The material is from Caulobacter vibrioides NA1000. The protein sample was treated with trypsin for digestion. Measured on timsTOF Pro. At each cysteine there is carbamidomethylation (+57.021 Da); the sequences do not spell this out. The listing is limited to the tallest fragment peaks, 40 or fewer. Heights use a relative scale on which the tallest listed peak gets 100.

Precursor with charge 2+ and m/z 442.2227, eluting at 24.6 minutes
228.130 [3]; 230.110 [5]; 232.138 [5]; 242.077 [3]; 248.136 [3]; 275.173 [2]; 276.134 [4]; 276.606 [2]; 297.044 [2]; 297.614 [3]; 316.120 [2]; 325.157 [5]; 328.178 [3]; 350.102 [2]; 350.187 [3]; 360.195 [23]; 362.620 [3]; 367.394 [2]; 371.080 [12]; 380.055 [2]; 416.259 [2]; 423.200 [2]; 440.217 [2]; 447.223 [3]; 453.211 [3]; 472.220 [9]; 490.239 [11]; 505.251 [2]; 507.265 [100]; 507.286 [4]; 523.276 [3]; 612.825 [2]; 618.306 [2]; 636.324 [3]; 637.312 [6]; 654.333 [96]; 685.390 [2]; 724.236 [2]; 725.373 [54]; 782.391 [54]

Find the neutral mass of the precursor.
The calculation (m/z − 1.00728) × 2 returns 882.431 Da.

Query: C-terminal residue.
Arginine, R.

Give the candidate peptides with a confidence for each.
TGAFFQGR (confident, 99%)

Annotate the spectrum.
232.138 is y2, 360.195 is y3, 507.265 is y4, 654.333 is y5, 725.373 is y6, 782.391 is y7, 230.110 is b3, 490.239 is y4-NH3, 637.312 is y5-NH3, 276.134 is int(FQ), 423.200 is int(FFQ)

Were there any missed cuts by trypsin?
No missed cleavages.

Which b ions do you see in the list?
b3.

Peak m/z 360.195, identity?
It is y3 at m/z 360.195: the last 3 residues (QGR), charge 1+.

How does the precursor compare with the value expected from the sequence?
Since the calculated m/z is 442.2247, the error works out to -4.5 ppm.